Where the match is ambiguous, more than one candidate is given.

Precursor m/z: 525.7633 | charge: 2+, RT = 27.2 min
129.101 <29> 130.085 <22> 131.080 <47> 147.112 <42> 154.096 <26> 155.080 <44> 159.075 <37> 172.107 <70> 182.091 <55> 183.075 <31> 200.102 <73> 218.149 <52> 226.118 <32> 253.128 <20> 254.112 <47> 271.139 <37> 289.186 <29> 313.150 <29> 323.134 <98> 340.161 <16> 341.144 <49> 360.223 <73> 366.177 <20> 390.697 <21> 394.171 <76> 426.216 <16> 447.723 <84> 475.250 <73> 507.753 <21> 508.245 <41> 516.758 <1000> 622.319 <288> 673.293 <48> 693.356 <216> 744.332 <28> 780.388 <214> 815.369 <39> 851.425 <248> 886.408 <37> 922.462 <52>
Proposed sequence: QAASAFDAAAK (almost certain, 99%)
Mods: none
Formula: C45H71N13O16
Monoisotopic mass: 1049.5142 Da
Matched intensity: 86%
Backbone bonds with an ion: 10 of 10
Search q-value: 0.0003
Neutral mass: 1049.512 Da
Order not fixed by the main ion series: none
Explained peaks: p-H2O++ 516.758, y6 622.319, y9 851.425, y7 693.356, y8 780.388, b2 200.102, y4 360.223, y5 475.250, a2 172.107, b2-H2O 182.091, y10 922.462, y2 218.149, b4-NH3 341.144, b7-H2O 673.293, b3-NH3 254.112, AS-CO internal 131.080, y1 147.112, b9-H2O 815.369, b3 271.139, b10-H2O 886.408, AS internal 159.075, b2-NH3 183.075, y3 289.186, y1-H2O 129.101, b8-H2O 744.332, y1-NH3 130.085, y8++ 390.697, b3-H2O 253.128, y9++ 426.216, b4-H2O 340.161

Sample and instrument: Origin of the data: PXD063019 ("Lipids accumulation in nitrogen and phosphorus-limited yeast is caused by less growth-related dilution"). The study's record names Yarrowia lipolytica and Rhodotorula toruloides. The sample: strain: IFO0880; material: cells; method: label-free data-dependent acquisition, Orbitrap Fusion Lumos. Digestion: trypsin. Fragmentation: HCD.